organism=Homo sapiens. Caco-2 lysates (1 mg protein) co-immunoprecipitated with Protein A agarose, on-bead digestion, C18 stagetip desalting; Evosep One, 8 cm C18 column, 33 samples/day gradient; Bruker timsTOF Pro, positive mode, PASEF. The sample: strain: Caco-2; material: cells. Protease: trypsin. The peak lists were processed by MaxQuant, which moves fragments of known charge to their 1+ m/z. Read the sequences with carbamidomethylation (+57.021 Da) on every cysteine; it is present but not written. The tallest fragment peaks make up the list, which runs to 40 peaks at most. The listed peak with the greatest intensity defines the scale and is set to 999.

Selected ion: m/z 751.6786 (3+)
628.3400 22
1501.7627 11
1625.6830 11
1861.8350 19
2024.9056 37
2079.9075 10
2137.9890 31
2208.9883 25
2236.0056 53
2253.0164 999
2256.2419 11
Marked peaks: none made
What it could be: none found
Neutral mass: 2252.014 Da